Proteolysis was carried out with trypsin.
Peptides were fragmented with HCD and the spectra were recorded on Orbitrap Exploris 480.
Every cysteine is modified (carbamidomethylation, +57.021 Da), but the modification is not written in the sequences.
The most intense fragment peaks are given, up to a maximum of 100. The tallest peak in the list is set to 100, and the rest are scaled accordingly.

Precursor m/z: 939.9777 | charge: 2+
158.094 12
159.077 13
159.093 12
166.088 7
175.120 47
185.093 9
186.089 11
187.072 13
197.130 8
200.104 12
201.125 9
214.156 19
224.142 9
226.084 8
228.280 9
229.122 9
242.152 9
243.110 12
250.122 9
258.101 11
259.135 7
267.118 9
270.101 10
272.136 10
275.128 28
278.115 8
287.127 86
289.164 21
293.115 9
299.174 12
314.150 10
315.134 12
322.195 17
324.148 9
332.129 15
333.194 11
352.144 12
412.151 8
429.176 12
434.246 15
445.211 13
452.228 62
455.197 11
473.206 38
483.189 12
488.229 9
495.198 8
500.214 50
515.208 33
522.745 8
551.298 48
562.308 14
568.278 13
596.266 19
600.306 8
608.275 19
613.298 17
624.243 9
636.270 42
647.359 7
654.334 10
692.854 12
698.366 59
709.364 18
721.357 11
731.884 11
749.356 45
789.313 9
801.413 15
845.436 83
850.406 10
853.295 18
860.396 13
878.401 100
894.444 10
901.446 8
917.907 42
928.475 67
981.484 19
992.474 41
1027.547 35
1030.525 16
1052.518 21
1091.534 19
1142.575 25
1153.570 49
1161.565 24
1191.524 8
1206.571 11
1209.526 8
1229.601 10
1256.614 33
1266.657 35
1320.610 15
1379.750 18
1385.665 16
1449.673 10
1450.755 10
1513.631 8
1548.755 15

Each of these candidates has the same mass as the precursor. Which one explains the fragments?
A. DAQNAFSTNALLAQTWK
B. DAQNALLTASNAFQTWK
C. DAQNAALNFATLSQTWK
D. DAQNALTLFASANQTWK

B (DAQNALLTASNAFQTWK). Matched ions (b and y): 9 for A, 16 for B, 9 for C and 12 for D.

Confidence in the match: 99%
Labelled peaks: 159.077 a2, 159.093 imm W, 187.072 b2, 299.174 internal-NAL, 314.150 internal-AQN, 315.134 b3, 333.194 y2, 412.151 b4-NH3, 429.176 b4, 434.246 y3, 483.189 b5-NH3, 500.214 b5, 562.308 y4, 568.278 y10-H2O 2+, 596.266 b6-NH3, 613.298 b6, 709.364 y5, 894.444 y7, 981.484 y8, 1052.518 y9, 1153.570 y10, 1266.657 y11, 1379.750 y12, 1450.755 y13